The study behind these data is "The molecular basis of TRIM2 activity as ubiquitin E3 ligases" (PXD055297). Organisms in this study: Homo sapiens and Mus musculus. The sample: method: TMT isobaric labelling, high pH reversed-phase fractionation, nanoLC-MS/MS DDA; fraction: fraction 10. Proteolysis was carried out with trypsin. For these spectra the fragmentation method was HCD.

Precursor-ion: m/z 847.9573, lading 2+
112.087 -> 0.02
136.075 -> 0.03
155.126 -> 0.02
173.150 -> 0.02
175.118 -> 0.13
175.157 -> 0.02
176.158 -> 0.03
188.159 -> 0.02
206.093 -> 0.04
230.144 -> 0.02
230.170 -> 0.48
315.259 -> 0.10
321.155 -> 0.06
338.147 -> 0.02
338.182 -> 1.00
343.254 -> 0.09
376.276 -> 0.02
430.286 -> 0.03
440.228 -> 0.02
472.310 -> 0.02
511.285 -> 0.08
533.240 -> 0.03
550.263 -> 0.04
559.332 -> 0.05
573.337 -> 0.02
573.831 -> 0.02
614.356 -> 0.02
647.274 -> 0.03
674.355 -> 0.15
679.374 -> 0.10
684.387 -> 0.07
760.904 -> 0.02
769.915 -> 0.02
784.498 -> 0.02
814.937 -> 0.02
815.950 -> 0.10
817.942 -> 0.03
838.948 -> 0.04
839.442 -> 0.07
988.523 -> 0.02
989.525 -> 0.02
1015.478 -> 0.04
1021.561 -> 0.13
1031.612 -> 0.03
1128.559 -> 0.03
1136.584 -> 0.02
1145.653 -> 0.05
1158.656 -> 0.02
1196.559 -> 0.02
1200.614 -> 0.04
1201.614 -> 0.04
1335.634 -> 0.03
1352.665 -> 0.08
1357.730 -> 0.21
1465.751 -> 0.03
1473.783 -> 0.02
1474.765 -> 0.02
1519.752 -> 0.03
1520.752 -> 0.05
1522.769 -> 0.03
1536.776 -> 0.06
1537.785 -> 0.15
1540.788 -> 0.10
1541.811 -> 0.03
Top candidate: (+229.16)-ISEDK(+229.16)NPDYR, probability 99%
Mods: a TMT 6/10/11-plex tag on the N-terminus and a TMT 6/10/11-plex tag on K5 | Elemental formula: C68[13C]8H121N17[15N]2O24 | Monoisotopic mass: 1693.9041 Da | Error: -2.4 ppm | Bonds covered: 8 of 9 | Measured neutral mass: 1693.900 Da
Assigned peaks:
* 112.087 = imm. R-NH3
* 136.075 = imm. Y
* 175.118 = y1
* 230.170 = cleaved tag
* 315.259 = a1
* 321.155 = y2-NH3
* 338.182 = y2
* 343.254 = b1
* 430.286 = b2
* 472.310 = internal K(+229.16)N
* 511.285 = y6++
* 533.240 = y4-NH3
* 550.263 = y4
* 559.332 = b3
* 573.337 = b6++
* 647.274 = y5-NH3
* 674.355 = b4
* 679.374 = b8++
* 684.387 = internal DK(+229.16)NP
* 760.904 = b9++
* 838.948 = parent-H2O++
* 839.442 = parent-NH3++
* 1021.561 = y6
* 1031.612 = b5
* 1136.584 = y7
* 1145.653 = b6
* 1335.634 = y9-NH3
* 1352.665 = y9
* 1357.730 = b8